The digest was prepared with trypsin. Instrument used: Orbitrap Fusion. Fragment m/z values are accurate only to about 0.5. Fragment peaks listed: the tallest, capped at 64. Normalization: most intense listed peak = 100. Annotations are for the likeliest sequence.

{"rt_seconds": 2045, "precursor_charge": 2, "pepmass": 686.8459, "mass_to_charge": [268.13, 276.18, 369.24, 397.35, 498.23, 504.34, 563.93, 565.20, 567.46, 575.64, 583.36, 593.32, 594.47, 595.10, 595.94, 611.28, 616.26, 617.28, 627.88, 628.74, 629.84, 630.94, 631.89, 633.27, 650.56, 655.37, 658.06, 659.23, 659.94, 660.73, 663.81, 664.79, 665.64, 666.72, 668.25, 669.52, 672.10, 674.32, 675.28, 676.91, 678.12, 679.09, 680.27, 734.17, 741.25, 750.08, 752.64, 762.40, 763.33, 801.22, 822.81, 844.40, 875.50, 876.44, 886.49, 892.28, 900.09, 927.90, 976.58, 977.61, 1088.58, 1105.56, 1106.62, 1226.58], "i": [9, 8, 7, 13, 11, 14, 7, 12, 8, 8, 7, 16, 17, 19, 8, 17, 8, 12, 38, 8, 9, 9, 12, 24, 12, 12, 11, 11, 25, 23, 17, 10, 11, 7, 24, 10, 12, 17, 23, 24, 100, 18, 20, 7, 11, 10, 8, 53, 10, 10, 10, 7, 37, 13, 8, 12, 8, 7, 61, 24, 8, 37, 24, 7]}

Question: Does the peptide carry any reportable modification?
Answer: Modifications to report: none.

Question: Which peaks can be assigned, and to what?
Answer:
- 268.13: b3
- 276.18: y2
- 369.24: a4
- 397.35: b4
- 498.23: b5
- 504.34: y4
- 583.36: a6
- 593.32: b6-H2O
- 611.28: b6
- 633.27: y5
- 678.12: prec-H2O²⁺
- 762.40: y6
- 763.33: y6 M+1
- 875.50: y7
- 876.44: y7 M+1
- 976.58: y8
- 977.61: y8 M+1
- 1088.58: y9-NH3
- 1105.56: y9
- 1106.62: y9 M+1
- 1226.58: b11

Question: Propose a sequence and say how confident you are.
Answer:
1. GPIETLEEDLEK, probability 0.99

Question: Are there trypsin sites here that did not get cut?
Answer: No missed cleavages.

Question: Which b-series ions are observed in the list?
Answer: b3, b4, b5, b6 and b11.

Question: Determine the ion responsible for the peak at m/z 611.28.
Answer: Assignment for m/z 611.28: b6, i.e. the first 6 residues (GPIETL), charge 1+.